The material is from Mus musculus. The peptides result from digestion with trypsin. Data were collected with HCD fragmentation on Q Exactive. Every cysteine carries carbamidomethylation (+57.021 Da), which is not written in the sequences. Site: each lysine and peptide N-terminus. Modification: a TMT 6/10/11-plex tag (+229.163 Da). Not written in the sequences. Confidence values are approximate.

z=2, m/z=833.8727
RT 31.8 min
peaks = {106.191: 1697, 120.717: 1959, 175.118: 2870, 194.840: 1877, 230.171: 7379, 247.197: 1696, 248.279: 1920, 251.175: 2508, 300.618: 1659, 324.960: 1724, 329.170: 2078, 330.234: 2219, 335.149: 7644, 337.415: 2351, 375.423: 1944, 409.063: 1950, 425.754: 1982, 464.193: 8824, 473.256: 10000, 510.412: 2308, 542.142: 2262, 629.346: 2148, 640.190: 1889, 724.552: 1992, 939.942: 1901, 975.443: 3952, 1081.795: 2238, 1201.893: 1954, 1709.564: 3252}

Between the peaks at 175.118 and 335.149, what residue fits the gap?
Measured gap 160.031 versus residue mass 160.031: a match to cysteine (C) with carbamidomethylation.

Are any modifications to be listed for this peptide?
No.

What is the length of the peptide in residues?
12 residues in total.

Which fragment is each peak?
y1 (175.118), intact tag (230.171), a1 (330.234), y2 (335.149), y3 (464.193), b2 (473.256), b4 (629.346), b7 (975.443)

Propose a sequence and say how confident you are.
QDGVCADLDECR - almost certain

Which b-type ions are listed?
b2, b4 and b7.

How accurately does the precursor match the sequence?
m/z calculated: 833.8718. Resulting error: +1.1 ppm.

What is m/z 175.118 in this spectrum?
You are looking at y1 at m/z 175.118, which corresponds to the last residue (R), charge 1+.